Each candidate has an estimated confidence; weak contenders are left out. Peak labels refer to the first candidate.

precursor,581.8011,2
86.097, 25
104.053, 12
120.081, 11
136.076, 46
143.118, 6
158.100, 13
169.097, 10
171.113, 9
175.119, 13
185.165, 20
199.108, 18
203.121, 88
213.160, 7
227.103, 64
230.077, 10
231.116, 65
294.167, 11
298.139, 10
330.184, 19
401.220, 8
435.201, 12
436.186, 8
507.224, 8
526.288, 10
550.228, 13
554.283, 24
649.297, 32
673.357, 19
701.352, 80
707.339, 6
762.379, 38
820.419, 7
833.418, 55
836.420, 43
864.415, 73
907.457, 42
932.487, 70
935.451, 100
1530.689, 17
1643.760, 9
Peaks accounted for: 175.119 is y1 +R; 435.201 is y3 +ME; 550.228 is y4 +D; 649.297 is y5 +V; 762.379 is y6 +L; 833.418 is y7 +A; 932.487 is y8 +V; 231.116 is b2 +MV; 330.184 is b3 +V; 401.220 is b4 +A; 203.121 is a2; 86.097 is immonium L/I; 104.053 is immonium M
Ranking:
1. MVVALVDMER | very strong
Chemical formula: C49H87N13O15S2; Theoretical neutral mass: 1161.5886 Da; Precursor mass error: -0.8 ppm; Cleavages seen: 7 of 9; Stretches of unproven order: M1-V2, M8-E9

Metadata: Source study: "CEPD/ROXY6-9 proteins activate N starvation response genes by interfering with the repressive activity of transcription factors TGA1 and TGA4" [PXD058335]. The sample was sourced from Arabidopsis thaliana. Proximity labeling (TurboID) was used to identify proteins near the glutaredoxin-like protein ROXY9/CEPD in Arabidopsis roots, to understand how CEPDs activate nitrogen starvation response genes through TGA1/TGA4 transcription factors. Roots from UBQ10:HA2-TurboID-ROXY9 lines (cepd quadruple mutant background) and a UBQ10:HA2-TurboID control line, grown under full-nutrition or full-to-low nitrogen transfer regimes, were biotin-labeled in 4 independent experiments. Experimental condition: strain: Col-0; material: root; treatment: biotin 150 µM, 1 h; extract: streptavidin pull-down of biotinylated proteins. Enzyme used for proteolysis: trypsin. These spectra were measured on Q Exactive HF. Fragment peaks have been charge-reduced to 1+ wherever their charge could be determined.